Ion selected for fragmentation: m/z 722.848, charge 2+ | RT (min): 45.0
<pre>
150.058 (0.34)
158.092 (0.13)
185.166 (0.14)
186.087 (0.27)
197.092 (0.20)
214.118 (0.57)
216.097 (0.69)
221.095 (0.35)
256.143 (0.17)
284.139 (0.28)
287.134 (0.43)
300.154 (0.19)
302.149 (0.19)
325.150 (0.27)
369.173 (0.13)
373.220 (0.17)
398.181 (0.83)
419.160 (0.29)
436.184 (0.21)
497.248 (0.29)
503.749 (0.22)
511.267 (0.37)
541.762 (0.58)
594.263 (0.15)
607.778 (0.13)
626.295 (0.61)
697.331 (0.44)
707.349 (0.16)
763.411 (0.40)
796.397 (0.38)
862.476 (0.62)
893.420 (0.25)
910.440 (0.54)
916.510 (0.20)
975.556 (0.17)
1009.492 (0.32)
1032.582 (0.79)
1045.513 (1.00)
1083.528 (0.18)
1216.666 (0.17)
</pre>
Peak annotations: 150.058 y1, 197.092 b2-NH3, 214.118 b2, 221.095 y2, 287.134 int. TNA, 300.154 int. IDA, 398.181 int. NPW, 419.160 y4-NH3, 436.184 y4, 497.248 b4, 511.267 int. PWNI, 594.263 b5-NH3, 626.295 int. PWNID, 697.331 int. PWNIDA, 707.349 b6-NH3, 893.420 b8-NH3, 910.440 b8
Proposed sequence: VNPWNIDAVTNAM [secure, 99%]
Molecular formula: C63H97N17O20S
Monoisotopic mass: 1443.6816 Da
Backbone bonds with an ion: 6 of 12
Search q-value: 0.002
Observed mass: 1443.681 Da
Peptide ends: one end was not made by the enzyme
Order not shown by the fragments: V1-N2, P3-W4, N5-A8, T10-N11

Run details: The material is from Arabidopsis thaliana. Digestion of the proteins employed trypsin. For these measurements the instrument was Q Exactive.